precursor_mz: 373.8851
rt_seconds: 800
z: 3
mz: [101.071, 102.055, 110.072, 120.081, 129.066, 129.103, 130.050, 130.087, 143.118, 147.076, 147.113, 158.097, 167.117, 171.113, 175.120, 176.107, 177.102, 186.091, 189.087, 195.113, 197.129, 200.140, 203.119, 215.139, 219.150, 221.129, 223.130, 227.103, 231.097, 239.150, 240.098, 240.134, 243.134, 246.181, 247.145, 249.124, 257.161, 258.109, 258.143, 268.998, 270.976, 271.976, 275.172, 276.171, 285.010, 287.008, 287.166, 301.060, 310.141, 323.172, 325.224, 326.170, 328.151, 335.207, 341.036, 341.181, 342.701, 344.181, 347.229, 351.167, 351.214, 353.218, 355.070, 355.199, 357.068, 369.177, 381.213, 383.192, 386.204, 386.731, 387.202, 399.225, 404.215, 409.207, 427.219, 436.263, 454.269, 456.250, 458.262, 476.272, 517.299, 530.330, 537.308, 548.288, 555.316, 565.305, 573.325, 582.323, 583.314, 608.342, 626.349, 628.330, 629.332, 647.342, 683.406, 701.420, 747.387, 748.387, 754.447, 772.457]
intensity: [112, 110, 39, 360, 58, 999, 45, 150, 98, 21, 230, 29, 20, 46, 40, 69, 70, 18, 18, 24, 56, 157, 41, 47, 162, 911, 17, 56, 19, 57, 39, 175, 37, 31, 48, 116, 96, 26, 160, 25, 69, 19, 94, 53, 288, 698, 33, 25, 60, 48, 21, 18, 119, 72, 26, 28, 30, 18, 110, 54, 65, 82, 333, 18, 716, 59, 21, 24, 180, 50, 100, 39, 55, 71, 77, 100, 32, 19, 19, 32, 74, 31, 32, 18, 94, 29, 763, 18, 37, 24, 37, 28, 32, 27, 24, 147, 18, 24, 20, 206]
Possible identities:
  TFVAKPETVK - confident, 99%
Modified residues: none
Formula: C52H86N12O15
Calculated mass: 1118.6336 Da
Intensity explained: 46%
Protein: Large ribosomal subunit protein uL13 (rplM, Q9KUF1)
Species: Vibrio cholerae
Stretches of unproven order: T1-F2
What each peak is: {"E immonium": 102.055, "F immonium": 120.081, "y1-H2O": 129.103, "y1-NH3": 130.087, "y1": 147.113, "a2": 221.129, "y2": 246.181, "b2": 249.124, "y5^2": 287.166, "internal PET-H2O": 310.141, "internal PET": 328.151, "y6-NH3^2": 342.701, "y3": 347.229, "y6^2": 351.214, "internal KPE": 355.199, "y7^2": 386.731, "internal PETV": 427.219, "y8^2": 436.263, "y4-H2O": 458.262, "y4": 476.272, "y5-H2O": 555.316, "y5": 573.325, "y6-H2O": 683.406, "y6": 701.420, "y7-H2O": 754.447, "y7": 772.457}

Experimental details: In terms of species, the sample is from Vibrio cholerae O1 biovar El Tor str. N16961. Conditions of this sample: strain: N16961; material: membrane fraction; fraction: gel band 10. Protease for the digest: trypsin. MS/MS acquired on Orbitrap Fusion Lumos.